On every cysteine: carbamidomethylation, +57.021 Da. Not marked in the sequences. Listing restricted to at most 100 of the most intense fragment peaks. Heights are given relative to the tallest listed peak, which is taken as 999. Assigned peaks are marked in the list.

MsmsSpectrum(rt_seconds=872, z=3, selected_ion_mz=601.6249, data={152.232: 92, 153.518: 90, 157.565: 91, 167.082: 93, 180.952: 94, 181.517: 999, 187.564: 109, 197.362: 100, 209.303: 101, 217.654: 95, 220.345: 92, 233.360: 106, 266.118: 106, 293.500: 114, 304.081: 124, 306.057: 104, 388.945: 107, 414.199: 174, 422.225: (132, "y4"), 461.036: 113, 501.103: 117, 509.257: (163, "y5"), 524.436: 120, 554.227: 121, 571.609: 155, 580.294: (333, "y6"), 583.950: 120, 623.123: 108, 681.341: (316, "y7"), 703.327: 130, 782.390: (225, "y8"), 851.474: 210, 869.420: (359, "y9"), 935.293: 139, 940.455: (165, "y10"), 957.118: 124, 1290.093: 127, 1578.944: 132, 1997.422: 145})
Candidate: AAASTTASTTASTTASTSSK - 90%
PTMs: none
Elemental formula: C70H123N21O34
Calculated monoisotopic mass: 1801.8541 Da
Error: -0.7 ppm
Share of listed intensity explained: 27%
Cleavages seen: 7 of 19
Precursor neutral mass: 1801.853 Da

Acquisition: The biological source of the sample is Chlamydomonas reinhardtii. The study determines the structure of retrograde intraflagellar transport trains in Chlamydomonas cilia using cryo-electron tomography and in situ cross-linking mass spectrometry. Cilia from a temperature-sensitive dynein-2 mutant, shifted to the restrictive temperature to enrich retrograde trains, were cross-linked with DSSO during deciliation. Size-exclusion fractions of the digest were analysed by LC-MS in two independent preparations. Sample details: strain: CC-4422 (dhc1b-3, mt+); genotype: dhc1b-3 temperature-sensitive dynein-2 heavy chain mutant; material: cilia; treatment: 34 °C for 10 hours, in situ DSSO cross-linking; medium: Tris-acetate-phosphate (TAP); extract: DSSO cross-linked peptides, size exclusion chromatography fraction; fraction: SEC C4. Protease used: trypsin. The experiment used Orbitrap Eclipse as its mass spectrometer.